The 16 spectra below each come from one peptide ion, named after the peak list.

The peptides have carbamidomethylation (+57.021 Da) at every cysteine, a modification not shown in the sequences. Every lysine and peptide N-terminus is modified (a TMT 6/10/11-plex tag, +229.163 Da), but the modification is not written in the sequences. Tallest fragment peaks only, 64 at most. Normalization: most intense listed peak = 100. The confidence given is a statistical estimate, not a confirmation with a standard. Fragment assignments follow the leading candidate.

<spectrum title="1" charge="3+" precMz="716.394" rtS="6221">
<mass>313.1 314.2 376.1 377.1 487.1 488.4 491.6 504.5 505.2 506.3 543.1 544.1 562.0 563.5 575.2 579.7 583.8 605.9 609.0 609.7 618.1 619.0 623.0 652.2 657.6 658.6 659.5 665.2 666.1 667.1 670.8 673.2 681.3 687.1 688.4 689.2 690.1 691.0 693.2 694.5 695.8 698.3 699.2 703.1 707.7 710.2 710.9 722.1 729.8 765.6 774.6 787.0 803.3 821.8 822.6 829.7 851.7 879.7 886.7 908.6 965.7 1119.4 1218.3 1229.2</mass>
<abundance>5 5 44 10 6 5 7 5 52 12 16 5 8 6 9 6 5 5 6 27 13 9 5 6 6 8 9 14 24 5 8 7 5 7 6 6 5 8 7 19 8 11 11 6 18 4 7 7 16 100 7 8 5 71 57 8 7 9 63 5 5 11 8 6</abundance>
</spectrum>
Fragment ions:
376.1 → y1
505.2 → y2
618.1 → y3
543.1 → b3
803.3 → b5
583.8 → b8^2+
665.2 → b9^2+
729.8 → b10^2+
765.6 → b11^2+
821.8 → b12^2+
886.7 → b13^2+
487.1 → y2-H2O
377.1 → y1 iso1
506.3 → y2 iso1
544.1 → b3 iso1
Candidate: LSIPYESFYEALEK
Estimated confidence: probable
Competing matches: none

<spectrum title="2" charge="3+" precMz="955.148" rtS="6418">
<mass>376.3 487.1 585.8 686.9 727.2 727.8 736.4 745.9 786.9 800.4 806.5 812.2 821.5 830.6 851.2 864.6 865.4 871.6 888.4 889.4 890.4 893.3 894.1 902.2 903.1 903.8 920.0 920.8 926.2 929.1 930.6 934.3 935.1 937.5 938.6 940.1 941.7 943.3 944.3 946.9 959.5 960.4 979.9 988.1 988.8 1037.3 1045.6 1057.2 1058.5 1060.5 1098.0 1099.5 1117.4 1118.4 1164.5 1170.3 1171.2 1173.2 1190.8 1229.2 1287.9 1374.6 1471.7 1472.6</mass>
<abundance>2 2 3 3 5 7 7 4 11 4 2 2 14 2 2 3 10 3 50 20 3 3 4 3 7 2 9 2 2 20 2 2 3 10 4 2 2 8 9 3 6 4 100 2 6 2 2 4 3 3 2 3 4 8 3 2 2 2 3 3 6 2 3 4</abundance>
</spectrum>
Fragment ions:
888.4 → y8
1060.5 → y10
1117.4 → y11
800.4 → b5
1471.7 → b12
786.9 → b13^2+
830.6 → b14^2+
1099.5 → y11-H2O
1374.6 → y14-H2O
821.5 → b14-H2O^2+
979.9 → b18-H2O^2+
1229.2 → b23-H2O^2+
889.4 → y8 iso1
Candidate: EINDVAGEIDSVTSSGTAPSTTLVDR
Estimated confidence: probable
Competing matches: none

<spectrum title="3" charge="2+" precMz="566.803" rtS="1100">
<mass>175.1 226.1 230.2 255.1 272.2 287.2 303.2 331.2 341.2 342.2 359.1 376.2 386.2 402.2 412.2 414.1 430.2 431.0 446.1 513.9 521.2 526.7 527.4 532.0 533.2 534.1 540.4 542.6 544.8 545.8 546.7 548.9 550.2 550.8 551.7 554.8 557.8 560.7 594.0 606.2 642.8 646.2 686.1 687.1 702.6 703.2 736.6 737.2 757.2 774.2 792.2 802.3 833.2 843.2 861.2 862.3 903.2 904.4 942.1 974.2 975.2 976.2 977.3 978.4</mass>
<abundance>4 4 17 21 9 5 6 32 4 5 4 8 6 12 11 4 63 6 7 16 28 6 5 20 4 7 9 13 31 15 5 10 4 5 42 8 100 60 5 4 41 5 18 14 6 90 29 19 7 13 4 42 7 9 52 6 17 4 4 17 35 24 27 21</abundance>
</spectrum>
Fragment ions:
175.1 → y1
272.2 → y2
359.1 → y3
446.1 → y4
606.2 → y5
703.2 → y6
802.3 → y7
331.2 → b1
430.2 → b2
527.4 → b3
774.2 → b5
255.1 → y2-NH3
341.2 → y3-H2O
412.2 → b2-H2O
303.2 → a1
402.2 → a2
557.8 → parent-H2O^2+
431.0 → b2 iso1
Candidate: TVPCSSPR
Estimated confidence: confident
Competing matches: none

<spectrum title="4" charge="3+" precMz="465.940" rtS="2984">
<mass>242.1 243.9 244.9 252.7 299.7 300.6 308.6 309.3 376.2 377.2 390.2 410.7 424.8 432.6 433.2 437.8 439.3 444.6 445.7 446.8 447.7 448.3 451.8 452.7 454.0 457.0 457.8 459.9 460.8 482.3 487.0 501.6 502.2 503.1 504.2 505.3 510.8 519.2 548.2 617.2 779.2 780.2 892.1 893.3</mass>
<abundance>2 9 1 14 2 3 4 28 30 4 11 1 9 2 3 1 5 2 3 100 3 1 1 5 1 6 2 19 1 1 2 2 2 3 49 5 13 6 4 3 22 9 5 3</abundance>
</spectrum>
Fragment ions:
376.2 → y1
504.2 → y2
252.7 → y2^2+
617.2 → y3
309.3 → y3^2+
439.3 → y5^2+
519.2 → b3
308.6 → b4^2+
779.2 → b5
390.2 → b5^2+
892.1 → b6
446.8 → b6^2+
510.8 → b7^2+
501.6 → b7-H2O^2+
459.9 → parent-H2O^3+
377.2 → y1 iso1
505.3 → y2 iso1
893.3 → b6 iso1
Candidate: MGTPYLQK
Estimated confidence: confident
Competing matches: none

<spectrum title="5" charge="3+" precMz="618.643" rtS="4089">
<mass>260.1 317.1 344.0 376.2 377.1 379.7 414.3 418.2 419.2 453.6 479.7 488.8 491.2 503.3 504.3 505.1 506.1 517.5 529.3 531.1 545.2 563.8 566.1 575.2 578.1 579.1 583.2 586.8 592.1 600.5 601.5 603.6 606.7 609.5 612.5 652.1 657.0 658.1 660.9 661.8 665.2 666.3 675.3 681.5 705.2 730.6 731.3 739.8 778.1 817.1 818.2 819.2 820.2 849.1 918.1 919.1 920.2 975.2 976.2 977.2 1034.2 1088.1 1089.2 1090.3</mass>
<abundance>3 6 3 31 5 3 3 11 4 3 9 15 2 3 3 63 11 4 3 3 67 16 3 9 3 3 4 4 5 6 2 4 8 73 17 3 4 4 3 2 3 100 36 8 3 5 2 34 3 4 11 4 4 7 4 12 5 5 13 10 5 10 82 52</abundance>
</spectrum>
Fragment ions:
376.2 → y1
505.1 → y2
705.2 → y4
503.3 → y7^2+
778.1 → b4
453.6 → b6^2+
575.2 → b8^2+
675.3 → b10^2+
739.8 → b11^2+
666.3 → b10-H2O^2+
612.5 → parent-H2O^3+
377.1 → y1 iso1
506.1 → y2 iso1
Candidate: LDCCAGQDSLEK
Estimated confidence: confident
Competing matches: none

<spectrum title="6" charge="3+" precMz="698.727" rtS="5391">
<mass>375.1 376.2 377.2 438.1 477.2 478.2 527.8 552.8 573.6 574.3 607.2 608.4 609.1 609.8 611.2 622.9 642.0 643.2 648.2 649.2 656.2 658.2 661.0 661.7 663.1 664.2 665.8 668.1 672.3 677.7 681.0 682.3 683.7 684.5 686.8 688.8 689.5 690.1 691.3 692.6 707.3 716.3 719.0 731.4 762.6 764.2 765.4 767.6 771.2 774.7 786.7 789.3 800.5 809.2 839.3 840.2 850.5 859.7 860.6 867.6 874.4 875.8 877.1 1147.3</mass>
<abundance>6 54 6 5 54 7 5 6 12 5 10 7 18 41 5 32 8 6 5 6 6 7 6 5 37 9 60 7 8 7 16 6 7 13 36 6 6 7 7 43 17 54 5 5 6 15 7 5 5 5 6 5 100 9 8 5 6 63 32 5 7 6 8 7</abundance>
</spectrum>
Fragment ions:
376.2 → y1
477.2 → y2
663.1 → y3
764.2 → y4
774.7 → y11^2+
609.8 → b9^2+
665.8 → b10^2+
716.3 → b11^2+
859.7 → b13^2+
642.0 → b4-NH3
707.3 → b11-H2O^2+
800.5 → b12-H2O^2+
809.2 → b12^2+ or y12-H2O^2+
692.6 → parent-H2O^3+
377.2 → y1 iso1
478.2 → y2 iso1
664.2 → y3 iso1
765.4 → y4 iso1
Candidate: QTSLDCGILITWTK
Estimated confidence: confident
Competing matches: none

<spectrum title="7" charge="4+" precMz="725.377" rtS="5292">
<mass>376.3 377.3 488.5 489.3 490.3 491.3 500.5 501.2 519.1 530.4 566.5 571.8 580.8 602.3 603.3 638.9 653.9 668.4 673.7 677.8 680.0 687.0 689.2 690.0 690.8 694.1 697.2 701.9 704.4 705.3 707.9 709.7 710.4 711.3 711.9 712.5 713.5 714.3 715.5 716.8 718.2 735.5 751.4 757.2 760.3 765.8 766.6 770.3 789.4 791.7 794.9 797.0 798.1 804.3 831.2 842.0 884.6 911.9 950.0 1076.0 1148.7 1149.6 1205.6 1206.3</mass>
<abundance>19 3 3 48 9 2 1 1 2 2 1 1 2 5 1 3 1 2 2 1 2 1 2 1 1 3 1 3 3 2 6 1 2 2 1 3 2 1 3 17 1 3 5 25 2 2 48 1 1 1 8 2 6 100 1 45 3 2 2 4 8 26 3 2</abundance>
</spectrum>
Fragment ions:
376.3 → y1
489.3 → y2
602.3 → y3
715.5 → y10^2+
797.0 → y11^2+
707.9 → y16^3+
735.5 → b11^2+
884.6 → b14^2+
950.0 → b15^2+
1205.6 → b19^2+
377.3 → y1 iso1
490.3 → y2 iso1
603.3 → y3 iso1
Candidate: STMDNPTTTQYANLMHNFILK
Estimated confidence: confident
Competing matches: none

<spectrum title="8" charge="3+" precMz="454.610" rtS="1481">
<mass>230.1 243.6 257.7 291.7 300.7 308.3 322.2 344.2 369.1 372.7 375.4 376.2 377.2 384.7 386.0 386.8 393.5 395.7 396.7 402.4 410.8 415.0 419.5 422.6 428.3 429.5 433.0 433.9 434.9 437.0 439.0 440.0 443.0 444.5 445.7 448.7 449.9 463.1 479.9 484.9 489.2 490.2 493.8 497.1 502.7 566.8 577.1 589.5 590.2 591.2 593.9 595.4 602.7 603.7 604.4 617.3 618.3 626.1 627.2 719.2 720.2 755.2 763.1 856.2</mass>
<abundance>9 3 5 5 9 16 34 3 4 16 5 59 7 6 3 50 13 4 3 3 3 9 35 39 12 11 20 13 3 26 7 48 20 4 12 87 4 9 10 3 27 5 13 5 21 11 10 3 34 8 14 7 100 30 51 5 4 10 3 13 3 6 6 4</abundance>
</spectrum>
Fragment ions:
376.2 → y1
489.2 → y2
590.2 → y3
719.2 → y4
386.0 → b1
322.2 → b3^2+
386.8 → b4^2+
437.0 → b5^2+
493.8 → b6^2+
479.9 → y6-H2O^2+
497.1 → b2-NH3
428.3 → b5-H2O^2+
448.7 → parent-H2O^3+
377.2 → y1 iso1
490.2 → y2 iso1
591.2 → y3 iso1
720.2 → y4 iso1
Candidate: RQEETIK
Estimated confidence: confident
Competing matches: none

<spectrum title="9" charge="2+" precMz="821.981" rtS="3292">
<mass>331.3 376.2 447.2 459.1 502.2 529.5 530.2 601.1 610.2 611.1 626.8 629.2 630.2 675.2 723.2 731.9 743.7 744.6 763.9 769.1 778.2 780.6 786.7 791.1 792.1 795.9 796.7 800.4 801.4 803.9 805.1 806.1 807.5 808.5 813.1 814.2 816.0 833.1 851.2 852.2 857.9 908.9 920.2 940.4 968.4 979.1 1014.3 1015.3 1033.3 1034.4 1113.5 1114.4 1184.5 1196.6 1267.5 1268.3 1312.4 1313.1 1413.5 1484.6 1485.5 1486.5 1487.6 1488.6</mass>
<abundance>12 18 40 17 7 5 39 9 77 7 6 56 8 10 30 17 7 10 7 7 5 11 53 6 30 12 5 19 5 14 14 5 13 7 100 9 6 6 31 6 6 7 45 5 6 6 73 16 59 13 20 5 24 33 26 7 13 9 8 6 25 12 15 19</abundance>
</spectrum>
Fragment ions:
376.2 → y1
447.2 → y2
610.2 → y3
723.2 → y4
851.2 → y5
1014.3 → y6
1113.5 → y7
1184.5 → y8
1312.4 → y9
459.1 → b2
530.2 → b3
629.2 → b4
792.1 → b5
920.2 → b6
1033.3 → b7
1196.6 → b8
1267.5 → b9
502.2 → a3
601.1 → a4
813.1 → parent-H2O^2+
630.2 → b4 iso1
852.2 → y5 iso1
1015.3 → y6 iso1
1034.4 → b7 iso1
1114.4 → y7 iso1
1268.3 → b9 iso1
Candidate: TQAVYQIYAK
Estimated confidence: confident
Competing matches: none

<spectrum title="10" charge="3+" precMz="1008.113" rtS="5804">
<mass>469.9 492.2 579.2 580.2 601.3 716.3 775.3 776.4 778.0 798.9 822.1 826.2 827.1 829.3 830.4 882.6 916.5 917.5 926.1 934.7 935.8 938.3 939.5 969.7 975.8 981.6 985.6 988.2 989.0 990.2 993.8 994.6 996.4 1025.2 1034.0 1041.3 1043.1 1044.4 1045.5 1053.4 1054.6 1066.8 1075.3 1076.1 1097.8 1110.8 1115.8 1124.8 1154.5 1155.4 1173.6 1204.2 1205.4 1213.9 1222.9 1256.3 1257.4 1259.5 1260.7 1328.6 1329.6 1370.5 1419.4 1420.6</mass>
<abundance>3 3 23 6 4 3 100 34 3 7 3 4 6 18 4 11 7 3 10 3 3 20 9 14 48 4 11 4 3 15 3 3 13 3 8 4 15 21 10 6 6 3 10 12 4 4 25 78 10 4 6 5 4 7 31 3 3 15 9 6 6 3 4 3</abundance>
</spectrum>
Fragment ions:
492.2 → y4
579.2 → y5
775.3 → y7
938.3 → y8
1053.4 → y9
1154.5 → y10
1370.5 → y12
798.9 → y14^2+
882.6 → y15^2+
990.2 → y17^2+
601.3 → b3
716.3 → b4
829.3 → b5
916.5 → b6
1044.4 → b7
1259.5 → b9
985.6 → b15^2+
1043.1 → b16^2+
1124.8 → b17^2+
1222.9 → b19^2+
1328.6 → b10-H3PO4
778.0 → b12-H3PO4^2+
926.1 → b14-H2O^2+
993.8 → b16-H3PO4^2+
1075.3 → b17-H3PO4^2+
975.8 → parent-H3PO4^3+
580.2 → y5 iso1
776.4 → y7 iso1
830.4 → b5 iso1
917.5 → b6 iso1
939.5 → y8 iso1
1045.5 → b7 iso1
1155.4 → y10 iso1
1260.7 → b9 iso1
1329.6 → b10-H3PO4 iso1
Candidate: EIEDLSQSQS[Phospho]PESETDYPVSTDTR
Estimated confidence: probable
Competing matches: none

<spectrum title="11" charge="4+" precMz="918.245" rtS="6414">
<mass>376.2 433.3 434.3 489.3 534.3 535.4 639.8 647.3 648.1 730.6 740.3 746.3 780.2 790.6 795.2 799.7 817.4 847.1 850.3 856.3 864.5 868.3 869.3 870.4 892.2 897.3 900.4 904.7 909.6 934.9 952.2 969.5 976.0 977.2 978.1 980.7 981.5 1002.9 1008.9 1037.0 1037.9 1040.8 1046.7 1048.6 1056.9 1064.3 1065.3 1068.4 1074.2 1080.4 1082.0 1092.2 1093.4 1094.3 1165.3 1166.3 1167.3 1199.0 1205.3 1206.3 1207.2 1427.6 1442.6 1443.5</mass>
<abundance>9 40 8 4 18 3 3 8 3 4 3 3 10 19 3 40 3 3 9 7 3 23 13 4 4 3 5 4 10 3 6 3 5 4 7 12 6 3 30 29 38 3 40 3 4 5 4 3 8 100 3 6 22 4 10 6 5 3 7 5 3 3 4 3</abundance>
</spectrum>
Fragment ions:
376.2 → y1
433.3 → y2
534.3 → y3
647.3 → y4
799.7 → y14^2+
740.3 → b4
868.3 → b5
980.7 → b15^2+
1037.0 → b16^2+
1199.0 → b19^2+
850.3 → b5-H2O
434.3 → y2 iso1
535.4 → y3 iso1
869.3 → b5 iso1
Candidate: SIYFQPPSFYVSAQDLPNIENGGVAVLTGK
Estimated confidence: probable
Competing matches: none

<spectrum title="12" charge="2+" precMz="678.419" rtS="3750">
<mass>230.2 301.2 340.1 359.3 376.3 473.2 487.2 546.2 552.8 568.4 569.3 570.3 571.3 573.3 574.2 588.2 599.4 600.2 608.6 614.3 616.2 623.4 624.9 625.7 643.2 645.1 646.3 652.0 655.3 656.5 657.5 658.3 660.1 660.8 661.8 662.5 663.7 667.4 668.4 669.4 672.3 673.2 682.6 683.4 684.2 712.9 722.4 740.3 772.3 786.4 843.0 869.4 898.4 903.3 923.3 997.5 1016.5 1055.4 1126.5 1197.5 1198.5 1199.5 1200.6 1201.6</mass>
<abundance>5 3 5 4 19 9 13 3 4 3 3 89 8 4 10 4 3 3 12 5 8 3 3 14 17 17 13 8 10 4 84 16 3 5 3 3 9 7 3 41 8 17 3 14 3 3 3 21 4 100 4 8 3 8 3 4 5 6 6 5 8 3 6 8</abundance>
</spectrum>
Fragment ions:
376.3 → y1
473.2 → y2
570.3 → y3
683.4 → y4
869.4 → y6
301.2 → b1
487.2 → b3
574.2 → b4
673.2 → b5
786.4 → b6
340.1 → b2-H2O
655.3 → b5-H2O
546.2 → a4
669.4 → parent-H2O^2+
571.3 → y3 iso1
656.5 → b5-H2O iso1
684.2 → y4 iso1
Candidate: AGESVLPPK
Estimated confidence: confident
Competing matches: none

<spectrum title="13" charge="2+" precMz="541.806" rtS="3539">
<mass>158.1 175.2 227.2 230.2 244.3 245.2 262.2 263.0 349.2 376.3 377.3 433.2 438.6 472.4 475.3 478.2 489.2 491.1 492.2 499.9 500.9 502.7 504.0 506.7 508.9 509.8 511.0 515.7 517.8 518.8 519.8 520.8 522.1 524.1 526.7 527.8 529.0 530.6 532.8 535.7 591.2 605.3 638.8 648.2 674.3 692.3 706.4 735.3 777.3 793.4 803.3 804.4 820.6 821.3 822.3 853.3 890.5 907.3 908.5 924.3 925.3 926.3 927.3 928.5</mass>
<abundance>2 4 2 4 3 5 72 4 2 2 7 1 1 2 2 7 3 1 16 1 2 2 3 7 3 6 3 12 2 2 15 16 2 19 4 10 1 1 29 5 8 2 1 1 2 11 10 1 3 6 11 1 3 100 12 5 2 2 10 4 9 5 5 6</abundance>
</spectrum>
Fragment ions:
175.2 → y1
262.2 → y2
492.2 → y4
706.4 → y6
377.3 → b1
478.2 → b2
692.3 → b4
821.3 → b5
908.5 → b6
245.2 → y2-NH3
803.3 → b5-H2O
890.5 → b6-H2O
793.4 → a5
532.8 → parent-H2O^2+
804.4 → b5-H2O iso1
822.3 → b5 iso1
Candidate: FTLTESR
Estimated confidence: confident
Competing matches: none

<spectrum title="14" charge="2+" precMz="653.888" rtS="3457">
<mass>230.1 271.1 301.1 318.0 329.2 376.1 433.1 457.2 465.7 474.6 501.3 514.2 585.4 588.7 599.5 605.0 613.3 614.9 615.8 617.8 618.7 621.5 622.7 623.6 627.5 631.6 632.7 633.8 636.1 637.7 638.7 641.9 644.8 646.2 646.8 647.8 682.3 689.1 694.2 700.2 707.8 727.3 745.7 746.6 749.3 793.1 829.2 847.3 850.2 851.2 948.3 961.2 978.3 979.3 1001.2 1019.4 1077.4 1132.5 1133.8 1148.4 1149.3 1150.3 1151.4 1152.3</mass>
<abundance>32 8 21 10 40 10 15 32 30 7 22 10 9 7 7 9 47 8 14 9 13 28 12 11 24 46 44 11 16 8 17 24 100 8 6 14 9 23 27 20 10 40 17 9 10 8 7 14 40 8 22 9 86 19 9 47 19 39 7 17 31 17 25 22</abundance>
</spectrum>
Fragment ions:
694.2 → y6
793.1 → y7
850.2 → y8
978.3 → y9
329.2 → b1
457.2 → b2
514.2 → b3
613.3 → b4
700.2 → b5
847.3 → b6
948.3 → b7
1019.4 → b8
1132.5 → b9
271.1 → y2-NH3
682.3 → b5-H2O
829.2 → b6-H2O
301.1 → a1
585.4 → a4
644.8 → parent-H2O^2+
851.2 → y8 iso1
979.3 → y9 iso1
Candidate: VQGVSFTALR
Estimated confidence: confident
Competing matches: none

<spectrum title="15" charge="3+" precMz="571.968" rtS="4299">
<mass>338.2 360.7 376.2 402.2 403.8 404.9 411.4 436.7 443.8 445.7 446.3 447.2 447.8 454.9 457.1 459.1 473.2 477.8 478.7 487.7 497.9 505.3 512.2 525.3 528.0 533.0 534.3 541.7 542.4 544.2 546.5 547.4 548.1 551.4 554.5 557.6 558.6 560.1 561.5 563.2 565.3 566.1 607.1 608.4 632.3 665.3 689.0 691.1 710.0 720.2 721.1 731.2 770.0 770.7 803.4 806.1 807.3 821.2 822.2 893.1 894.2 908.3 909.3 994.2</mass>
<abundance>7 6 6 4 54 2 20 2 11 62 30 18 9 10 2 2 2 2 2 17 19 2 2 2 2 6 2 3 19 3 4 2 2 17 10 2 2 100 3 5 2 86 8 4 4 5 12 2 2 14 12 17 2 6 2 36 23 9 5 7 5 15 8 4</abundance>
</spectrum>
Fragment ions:
806.1 → y6
403.8 → y6^2+
994.2 → y8
497.9 → y8^2+
554.5 → y9^2+
607.1 → b3
720.2 → b4
821.2 → b5
908.3 → b6
454.9 → b6^2+
632.3 → b9^2+
689.0 → b10^2+
803.4 → b5-H2O
445.7 → b6-H2O^2+
566.1 → parent-H2O^3+
807.3 → y6 iso1
822.2 → b5 iso1
909.3 → b6 iso1
Candidate: ETFLTSPEELYR
Estimated confidence: probable
Competing matches: none

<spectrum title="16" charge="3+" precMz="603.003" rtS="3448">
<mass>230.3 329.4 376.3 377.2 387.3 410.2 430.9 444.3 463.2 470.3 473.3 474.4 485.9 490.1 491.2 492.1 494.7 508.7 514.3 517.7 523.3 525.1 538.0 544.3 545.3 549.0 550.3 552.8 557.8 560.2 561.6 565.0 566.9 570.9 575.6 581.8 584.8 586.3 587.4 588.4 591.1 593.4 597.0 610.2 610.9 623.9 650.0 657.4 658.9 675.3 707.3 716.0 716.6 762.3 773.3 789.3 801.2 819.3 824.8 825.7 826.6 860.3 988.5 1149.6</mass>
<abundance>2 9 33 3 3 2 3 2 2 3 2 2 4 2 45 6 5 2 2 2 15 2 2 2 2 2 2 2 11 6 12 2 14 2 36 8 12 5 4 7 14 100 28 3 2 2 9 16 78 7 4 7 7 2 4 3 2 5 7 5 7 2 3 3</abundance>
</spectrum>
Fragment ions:
376.3 → y1
491.2 → y2
675.3 → y4
762.3 → y5
819.3 → y6
581.8 → y9^2+
773.3 → b5
860.3 → b6
430.9 → b6^2+
988.5 → b7
494.7 → b7^2+
523.3 → b8^2+
566.9 → b9^2+
658.9 → b11^2+
473.3 → y2-H2O
586.3 → y3-H2O
657.4 → y4-H2O
557.8 → b9-H2O^2+
593.4 → b10-H2O^2+
650.0 → b11-H2O^2+
707.3 → b12-H2O^2+
597.0 → parent-H2O^3+
377.2 → y1 iso1
492.1 → y2 iso1
Candidate: LTSNQSQGSALDK
Estimated confidence: confident
Competing matches: none

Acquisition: Source organism: Mus musculus. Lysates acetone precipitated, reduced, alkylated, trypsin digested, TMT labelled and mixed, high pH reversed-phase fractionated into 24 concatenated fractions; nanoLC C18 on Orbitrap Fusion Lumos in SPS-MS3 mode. Protease: trypsin. Fragmentation technique: CID. Fragment masses are of low resolution, good to about 0.5 m/z.